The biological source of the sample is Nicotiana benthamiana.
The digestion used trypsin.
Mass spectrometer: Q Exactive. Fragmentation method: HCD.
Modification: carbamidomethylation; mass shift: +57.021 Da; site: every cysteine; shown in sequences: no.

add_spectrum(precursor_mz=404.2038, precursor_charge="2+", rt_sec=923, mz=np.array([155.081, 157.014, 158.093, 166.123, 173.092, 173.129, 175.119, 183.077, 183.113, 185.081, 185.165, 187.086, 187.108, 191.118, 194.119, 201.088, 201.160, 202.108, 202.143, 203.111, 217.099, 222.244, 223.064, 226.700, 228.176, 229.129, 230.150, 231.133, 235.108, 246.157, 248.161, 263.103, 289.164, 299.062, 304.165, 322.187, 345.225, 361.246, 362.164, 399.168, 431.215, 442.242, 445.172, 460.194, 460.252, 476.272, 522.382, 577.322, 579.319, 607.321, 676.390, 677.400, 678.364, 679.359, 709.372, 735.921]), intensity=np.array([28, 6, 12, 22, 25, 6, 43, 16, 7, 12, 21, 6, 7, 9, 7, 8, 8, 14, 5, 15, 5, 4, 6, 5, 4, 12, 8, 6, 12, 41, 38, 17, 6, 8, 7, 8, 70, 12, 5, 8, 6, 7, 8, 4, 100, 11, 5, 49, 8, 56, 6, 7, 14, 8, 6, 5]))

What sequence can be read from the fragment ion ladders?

The precursor at m/z 404.2038 with charge 2+ has a neutral mass of 806.393 Da.

The y series goes from the C-terminus, and its starting value is water plus a proton (19.018):
y1 175.119: +156.101 = R
y2 246.157: +71.038 = A
y3 345.225: +99.068 = V
y4 460.252: +115.027 = D
y5 607.321: +147.069 = F
y6 678.364: +71.043 = A
Beyond the last y ion, up to the whole peptide (MH+): 129.04 = E

The match is EAFDVAR (calculated mass 806.392 Da).

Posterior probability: 99%
Matched peaks: y4 460.252; y3 345.225; y5 607.321; y1 175.119; y2 246.157; a2 173.092; int. FD 263.103; b2-H2O 183.077; y6 678.364; y1-NH3 158.093; y2-NH3 229.129; int. FD-CO 235.108; b2 201.088; b4-H2O 445.172; y5++ 304.165; y4-H2O 442.242